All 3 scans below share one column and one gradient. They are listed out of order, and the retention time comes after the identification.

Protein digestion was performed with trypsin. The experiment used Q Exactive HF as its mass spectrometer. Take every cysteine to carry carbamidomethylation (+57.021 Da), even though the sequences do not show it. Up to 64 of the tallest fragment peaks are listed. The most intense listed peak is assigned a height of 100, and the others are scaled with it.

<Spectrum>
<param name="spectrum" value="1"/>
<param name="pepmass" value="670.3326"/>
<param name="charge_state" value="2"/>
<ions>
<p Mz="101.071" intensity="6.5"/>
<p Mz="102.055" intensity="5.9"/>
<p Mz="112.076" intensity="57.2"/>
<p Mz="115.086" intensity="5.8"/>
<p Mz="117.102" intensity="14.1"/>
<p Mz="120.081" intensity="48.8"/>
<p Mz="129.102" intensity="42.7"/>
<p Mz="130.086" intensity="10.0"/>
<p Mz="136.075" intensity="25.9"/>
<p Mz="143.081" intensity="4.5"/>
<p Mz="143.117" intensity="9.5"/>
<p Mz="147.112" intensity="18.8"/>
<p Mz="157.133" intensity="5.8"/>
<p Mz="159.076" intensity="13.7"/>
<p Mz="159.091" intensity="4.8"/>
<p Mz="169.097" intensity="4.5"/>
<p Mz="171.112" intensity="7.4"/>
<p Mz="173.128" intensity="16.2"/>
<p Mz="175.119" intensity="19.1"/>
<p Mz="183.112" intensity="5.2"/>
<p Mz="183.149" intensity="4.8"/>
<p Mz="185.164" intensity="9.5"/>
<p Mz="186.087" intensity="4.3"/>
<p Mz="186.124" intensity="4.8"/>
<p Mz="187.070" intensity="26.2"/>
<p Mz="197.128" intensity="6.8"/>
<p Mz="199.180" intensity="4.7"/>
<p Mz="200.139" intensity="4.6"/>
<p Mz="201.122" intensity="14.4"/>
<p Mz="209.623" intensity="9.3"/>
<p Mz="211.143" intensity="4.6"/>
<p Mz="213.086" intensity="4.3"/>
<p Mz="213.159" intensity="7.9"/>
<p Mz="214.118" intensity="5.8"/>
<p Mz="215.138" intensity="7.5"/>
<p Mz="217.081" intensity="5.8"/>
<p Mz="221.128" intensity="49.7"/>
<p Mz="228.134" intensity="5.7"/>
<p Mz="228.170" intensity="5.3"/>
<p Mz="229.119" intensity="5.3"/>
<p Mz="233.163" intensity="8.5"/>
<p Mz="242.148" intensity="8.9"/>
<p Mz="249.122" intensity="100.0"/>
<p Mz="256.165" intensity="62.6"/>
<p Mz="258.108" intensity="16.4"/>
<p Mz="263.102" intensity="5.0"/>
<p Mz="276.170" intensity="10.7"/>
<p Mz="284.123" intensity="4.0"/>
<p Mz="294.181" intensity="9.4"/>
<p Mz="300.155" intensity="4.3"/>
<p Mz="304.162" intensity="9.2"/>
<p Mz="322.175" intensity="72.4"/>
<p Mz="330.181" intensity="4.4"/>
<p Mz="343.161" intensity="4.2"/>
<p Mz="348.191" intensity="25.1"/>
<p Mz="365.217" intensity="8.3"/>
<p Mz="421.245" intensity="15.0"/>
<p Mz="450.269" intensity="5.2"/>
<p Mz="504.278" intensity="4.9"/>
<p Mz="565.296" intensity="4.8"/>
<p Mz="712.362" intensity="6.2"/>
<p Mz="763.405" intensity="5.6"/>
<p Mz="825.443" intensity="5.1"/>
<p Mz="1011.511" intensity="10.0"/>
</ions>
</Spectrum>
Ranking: {"GEAAGELFDGFVK": "secure, 99%"}
Fragment annotation:
  147.112 y(1) +K
  450.269 y(4) +GFV
  565.296 y(5) +D
  712.362 y(6) +F
  825.443 y(7) +L
  1011.511 y(9) +GE
  187.070 b(2) +GE
  258.108 b(3) +A
  129.102 y(1)-H2O
  130.086 y(1)-NH3
  228.170 y(2)-H2O
  159.076 a(2)
  102.055 immonium E
  120.081 immonium F
Eluted at 49.2 min

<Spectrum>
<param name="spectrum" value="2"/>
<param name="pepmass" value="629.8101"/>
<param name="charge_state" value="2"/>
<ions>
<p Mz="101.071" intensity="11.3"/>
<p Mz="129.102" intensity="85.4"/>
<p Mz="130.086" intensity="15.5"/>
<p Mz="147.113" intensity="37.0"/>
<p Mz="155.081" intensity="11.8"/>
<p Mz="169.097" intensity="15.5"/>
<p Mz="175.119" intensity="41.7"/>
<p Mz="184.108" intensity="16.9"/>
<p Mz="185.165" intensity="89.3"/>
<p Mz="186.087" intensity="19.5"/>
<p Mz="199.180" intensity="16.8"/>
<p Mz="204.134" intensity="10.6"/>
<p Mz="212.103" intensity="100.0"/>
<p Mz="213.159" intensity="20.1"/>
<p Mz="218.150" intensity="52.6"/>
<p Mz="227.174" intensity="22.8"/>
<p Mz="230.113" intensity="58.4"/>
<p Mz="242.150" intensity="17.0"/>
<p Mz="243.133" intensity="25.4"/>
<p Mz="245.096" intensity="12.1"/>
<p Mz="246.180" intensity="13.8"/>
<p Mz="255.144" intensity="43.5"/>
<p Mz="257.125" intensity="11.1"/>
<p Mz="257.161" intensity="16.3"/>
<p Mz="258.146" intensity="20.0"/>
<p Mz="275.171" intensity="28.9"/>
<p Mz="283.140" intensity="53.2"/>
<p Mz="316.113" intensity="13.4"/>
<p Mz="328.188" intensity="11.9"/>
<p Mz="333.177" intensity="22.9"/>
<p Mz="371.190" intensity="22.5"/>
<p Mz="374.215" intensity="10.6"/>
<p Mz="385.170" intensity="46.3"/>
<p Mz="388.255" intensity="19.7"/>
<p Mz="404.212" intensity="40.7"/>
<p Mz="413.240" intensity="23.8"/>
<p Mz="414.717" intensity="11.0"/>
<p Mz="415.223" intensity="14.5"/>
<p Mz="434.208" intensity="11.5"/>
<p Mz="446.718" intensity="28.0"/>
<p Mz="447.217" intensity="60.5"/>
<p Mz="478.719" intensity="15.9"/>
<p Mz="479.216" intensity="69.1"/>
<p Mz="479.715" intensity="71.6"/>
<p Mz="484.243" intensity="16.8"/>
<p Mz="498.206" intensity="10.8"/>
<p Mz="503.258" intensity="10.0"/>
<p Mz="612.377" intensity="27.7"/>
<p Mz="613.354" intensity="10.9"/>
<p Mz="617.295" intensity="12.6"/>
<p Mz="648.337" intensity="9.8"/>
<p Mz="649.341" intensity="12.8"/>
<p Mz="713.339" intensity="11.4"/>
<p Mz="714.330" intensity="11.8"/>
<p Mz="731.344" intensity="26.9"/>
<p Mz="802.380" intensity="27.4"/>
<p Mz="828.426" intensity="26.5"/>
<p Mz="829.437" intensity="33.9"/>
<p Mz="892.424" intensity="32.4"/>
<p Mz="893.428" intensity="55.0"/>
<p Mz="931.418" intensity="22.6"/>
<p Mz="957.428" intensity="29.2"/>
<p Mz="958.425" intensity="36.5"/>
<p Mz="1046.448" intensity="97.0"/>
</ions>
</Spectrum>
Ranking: {"LVDEANNEAQR": "probable, 90%"}
Fragment annotation:
  175.119 y(1) +R
  374.215 y(3) +AQ
  503.258 y(4) +E
  617.295 y(5) +N
  731.344 y(6) +N
  802.380 y(7) +A
  931.418 y(8) +E
  1046.448 y(9) +D
  213.159 b(2) +LV
  328.188 b(3) +D
  713.339 y(6)-H2O
  185.165 a(2)
  316.113 internal DEA
  101.071 immonium Q
Eluted at 19.0 min

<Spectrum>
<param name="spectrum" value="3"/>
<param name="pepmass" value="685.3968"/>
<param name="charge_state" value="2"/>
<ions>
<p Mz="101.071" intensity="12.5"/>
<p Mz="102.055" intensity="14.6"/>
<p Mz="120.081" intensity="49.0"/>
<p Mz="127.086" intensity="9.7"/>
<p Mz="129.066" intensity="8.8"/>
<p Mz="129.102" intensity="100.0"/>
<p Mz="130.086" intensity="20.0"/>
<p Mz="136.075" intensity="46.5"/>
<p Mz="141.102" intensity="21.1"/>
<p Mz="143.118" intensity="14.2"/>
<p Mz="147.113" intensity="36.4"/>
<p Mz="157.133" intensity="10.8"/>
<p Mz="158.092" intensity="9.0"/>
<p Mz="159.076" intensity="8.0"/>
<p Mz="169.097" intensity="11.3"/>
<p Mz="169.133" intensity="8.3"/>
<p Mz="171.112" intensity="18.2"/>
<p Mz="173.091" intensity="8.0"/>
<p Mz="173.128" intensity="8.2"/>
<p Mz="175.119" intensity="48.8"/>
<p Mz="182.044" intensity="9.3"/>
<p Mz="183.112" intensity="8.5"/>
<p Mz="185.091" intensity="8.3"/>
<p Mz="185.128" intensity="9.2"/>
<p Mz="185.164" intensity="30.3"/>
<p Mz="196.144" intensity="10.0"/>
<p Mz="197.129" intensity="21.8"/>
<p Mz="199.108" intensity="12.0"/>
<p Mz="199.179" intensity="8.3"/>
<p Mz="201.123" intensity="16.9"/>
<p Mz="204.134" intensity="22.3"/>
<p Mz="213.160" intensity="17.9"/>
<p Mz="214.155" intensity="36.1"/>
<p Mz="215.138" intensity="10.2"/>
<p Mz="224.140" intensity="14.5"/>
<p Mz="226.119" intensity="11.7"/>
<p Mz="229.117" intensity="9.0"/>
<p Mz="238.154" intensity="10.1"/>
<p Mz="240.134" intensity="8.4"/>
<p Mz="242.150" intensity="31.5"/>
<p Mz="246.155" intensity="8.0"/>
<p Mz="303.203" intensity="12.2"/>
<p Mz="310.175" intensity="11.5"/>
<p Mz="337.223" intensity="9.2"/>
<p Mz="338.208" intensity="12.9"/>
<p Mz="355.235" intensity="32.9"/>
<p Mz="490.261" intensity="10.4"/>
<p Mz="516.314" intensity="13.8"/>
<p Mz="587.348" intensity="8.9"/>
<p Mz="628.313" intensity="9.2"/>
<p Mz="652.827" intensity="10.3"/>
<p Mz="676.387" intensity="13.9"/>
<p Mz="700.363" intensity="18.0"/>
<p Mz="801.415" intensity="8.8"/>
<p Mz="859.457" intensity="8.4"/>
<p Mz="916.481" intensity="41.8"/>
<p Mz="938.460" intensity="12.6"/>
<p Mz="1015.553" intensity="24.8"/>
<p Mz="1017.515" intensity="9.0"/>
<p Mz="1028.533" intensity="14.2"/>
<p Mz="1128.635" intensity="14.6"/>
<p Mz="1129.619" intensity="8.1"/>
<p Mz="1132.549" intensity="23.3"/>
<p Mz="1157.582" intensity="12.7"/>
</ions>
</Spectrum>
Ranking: {"QLLVGSNAAGGVVGK": "secure, 99%"}
Fragment annotation:
  147.113 y(1) +K
  204.134 y(2) +G
  303.203 y(3) +V
  516.314 y(6) +GGV
  587.348 y(7) +A
  859.457 y(10) +SNA
  916.481 y(11) +G
  1015.553 y(12) +V
  1128.635 y(13) +L
  242.150 b(2) +QL
  355.235 b(3) +L
  129.102 y(1)-H2O
  130.086 y(1)-NH3
  224.140 b(2)-H2O
  337.223 b(3)-H2O
  338.208 b(3)-NH3
  101.071 a(1)
  214.155 a(2)
  676.387 parent-H2O^2
Eluted at 34.1 min